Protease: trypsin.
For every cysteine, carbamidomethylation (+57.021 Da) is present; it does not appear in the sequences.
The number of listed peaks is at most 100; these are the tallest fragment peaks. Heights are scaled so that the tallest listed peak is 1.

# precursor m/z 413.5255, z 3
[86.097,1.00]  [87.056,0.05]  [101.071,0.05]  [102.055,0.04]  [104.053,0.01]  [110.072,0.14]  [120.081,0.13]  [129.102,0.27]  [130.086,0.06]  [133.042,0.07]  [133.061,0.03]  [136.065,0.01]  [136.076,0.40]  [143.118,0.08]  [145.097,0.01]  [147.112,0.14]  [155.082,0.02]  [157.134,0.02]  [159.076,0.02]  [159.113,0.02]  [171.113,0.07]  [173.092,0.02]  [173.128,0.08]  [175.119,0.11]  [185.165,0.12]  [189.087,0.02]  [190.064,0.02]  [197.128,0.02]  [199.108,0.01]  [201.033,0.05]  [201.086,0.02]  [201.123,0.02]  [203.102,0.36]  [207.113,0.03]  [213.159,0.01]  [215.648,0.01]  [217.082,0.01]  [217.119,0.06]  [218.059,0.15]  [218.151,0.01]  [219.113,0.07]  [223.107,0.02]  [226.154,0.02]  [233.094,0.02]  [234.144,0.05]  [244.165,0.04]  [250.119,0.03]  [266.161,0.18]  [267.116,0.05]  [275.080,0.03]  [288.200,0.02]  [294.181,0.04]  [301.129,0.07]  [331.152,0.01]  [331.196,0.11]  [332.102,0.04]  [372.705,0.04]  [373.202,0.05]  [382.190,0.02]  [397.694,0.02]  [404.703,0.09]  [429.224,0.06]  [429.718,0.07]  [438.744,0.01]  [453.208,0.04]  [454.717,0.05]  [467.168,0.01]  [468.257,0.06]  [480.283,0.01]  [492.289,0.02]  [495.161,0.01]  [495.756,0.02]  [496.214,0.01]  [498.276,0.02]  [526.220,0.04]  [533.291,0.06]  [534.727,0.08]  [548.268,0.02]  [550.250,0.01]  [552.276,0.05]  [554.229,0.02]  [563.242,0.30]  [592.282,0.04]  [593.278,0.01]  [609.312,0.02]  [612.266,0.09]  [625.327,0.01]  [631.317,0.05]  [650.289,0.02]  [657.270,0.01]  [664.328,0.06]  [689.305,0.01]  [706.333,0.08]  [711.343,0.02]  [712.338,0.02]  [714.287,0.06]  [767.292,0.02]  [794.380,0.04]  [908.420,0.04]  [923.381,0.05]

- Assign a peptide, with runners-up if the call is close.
  LGCNYYHKPS
Probability: 0.99

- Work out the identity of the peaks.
  - L/I immonium, 86.10
- N immonium, 87.06
- H immonium, 110.07
- C(cam) immonium, 133.04
- Y immonium, 136.08
- a2, 143.12
- b2, 171.11
- internal GC-CO, 190.06
- y2, 203.10
- internal GC, 218.06
- internal KP, 226.15
- internal HK, 266.16
- internal CN, 275.08
- internal YH, 301.13
- y3, 331.20
- internal GCN, 332.10
- y6++, 397.69
- internal YHK, 429.22
- y7++, 454.72
- y4, 468.26
- internal GCNY, 495.16
- y8-NH3++, 526.22
- y8++, 534.73
- y9-H2O++, 554.23
- y9++, 563.24
- internal YYHK, 592.28
- y5, 631.32
- y6, 794.38
- y7, 908.42